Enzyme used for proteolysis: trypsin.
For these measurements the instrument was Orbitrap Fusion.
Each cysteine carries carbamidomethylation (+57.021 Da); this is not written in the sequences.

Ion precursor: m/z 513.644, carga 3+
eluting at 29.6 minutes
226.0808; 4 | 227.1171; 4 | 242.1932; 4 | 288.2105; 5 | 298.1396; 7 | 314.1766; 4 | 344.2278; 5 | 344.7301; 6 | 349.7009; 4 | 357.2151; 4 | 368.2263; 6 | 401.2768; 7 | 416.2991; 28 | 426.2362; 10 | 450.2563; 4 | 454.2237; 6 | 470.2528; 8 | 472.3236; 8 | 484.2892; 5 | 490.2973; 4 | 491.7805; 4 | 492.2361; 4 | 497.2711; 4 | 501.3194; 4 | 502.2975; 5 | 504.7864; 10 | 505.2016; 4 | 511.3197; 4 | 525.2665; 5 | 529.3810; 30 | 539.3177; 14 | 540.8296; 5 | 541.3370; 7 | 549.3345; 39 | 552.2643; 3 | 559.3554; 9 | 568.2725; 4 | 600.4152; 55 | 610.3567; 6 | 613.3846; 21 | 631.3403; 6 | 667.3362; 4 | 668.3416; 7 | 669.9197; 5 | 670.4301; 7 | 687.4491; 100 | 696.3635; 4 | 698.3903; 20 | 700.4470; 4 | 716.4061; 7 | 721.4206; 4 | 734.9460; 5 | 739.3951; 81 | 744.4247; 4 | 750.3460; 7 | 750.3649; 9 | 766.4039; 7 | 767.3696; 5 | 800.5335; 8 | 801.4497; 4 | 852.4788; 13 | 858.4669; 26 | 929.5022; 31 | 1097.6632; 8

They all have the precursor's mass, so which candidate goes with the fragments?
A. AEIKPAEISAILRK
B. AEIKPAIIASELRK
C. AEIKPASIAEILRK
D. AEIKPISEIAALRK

A

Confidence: high, 99%
Fragment assignments: 416.2991 [y3], 529.3810 [y4], 600.4152 [y5], 687.4491 [y6], 344.2278 [y6²⁺], 800.5335 [y7], 1097.6632 [y10], 549.3345 [y10²⁺], 613.3846 [y11²⁺], 669.9197 [y12²⁺], 539.3177 [b5], 610.3567 [b6], 739.3951 [b7], 852.4788 [b8], 470.2528 [b9²⁺], 670.4301 [y6-NH3], 540.8296 [y10-NH3²⁺], 497.2711 [b10-NH3²⁺], 511.3197 [a5], 298.1396 [int PAE], 426.2362 [int KPAE]